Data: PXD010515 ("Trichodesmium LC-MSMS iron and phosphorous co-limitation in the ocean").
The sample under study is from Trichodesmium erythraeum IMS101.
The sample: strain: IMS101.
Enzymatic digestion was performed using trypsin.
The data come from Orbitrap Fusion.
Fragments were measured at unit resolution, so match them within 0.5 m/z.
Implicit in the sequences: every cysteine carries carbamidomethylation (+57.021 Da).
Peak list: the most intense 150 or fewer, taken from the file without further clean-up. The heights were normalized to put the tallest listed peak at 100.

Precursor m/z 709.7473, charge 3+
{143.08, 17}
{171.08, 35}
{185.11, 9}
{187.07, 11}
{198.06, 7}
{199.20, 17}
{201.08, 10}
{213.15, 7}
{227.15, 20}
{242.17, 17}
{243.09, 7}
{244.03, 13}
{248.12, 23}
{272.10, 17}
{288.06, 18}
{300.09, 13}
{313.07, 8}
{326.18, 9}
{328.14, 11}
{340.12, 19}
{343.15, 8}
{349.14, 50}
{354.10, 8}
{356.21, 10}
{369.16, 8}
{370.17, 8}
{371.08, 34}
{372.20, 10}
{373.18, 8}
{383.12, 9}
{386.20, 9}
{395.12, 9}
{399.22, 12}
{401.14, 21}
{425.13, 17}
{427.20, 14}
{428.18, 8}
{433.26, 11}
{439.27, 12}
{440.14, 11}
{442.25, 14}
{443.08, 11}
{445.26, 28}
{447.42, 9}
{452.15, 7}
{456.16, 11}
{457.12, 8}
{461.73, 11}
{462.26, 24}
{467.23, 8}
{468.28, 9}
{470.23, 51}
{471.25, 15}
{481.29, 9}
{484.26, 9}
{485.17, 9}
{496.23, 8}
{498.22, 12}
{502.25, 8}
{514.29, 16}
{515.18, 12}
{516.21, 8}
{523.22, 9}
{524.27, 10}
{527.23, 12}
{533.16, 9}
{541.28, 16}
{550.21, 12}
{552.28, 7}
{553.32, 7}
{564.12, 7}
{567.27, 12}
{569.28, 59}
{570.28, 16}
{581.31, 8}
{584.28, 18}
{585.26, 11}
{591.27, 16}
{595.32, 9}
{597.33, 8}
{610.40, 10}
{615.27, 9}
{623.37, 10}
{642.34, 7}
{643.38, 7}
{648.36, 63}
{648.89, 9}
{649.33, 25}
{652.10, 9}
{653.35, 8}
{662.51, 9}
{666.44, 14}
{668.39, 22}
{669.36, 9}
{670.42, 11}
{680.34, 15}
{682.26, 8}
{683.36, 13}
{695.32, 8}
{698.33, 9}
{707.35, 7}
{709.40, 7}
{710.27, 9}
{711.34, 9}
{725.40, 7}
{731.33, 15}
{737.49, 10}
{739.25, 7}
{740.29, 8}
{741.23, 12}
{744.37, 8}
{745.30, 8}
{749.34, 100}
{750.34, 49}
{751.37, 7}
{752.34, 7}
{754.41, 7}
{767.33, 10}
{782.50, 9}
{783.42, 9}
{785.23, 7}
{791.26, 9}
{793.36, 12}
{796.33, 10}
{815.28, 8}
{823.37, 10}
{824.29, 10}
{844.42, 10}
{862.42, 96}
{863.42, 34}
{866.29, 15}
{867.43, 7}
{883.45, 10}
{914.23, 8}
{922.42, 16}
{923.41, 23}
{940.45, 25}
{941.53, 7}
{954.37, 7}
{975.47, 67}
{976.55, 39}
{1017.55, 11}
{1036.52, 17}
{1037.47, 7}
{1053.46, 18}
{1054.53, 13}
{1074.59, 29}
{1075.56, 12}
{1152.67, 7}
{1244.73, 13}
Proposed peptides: {"VAAEVVVNTGLVLITGEITTK": "near certain, 99%"}
Modified residues: none
Molecular formula: C95H167N23O31
Calculated monoisotopic mass: 2126.2198 Da
Error: +0.1 ppm
Matched intensity: 47%
Bonds covered: 16 of 20
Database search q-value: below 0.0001
Protein: S-adenosylmethionine synthase (metK, Q10VU5)
Protein positions: 41-61
Protein's organism: Trichodesmium erythraeum
Neutral mass: 2126.220 Da
Residues whose order the peaks leave open: V1-A2, N8-T9, G10-L11, T20-K21
Labelled peaks:
143.08,a2
171.08,b2
242.17,b3
248.12,y2
349.14,y3
371.08,b4
372.20,b4 isotope
445.26,y4-NH3
452.15,b5-H2O
462.26,y4
470.23,b5
471.25,b5 isotope
527.23,b11(2+)
569.28,b6
570.28,b6 isotope
591.27,y5
648.36,y6
668.39,b7
669.36,b7 isotope
731.33,y7-H2O or b15-H2O(2+)
749.34,y7
750.34,y7 isotope
754.41,a8
844.42,y8-H2O
862.42,y8
863.42,y8 isotope
883.45,b9
940.45,b10 or b19(2+)
975.47,y9
976.55,y9 isotope
1053.46,b11
1054.53,b11 isotope
1074.59,y10
1075.56,y10 isotope
1152.67,b12
1244.73,y12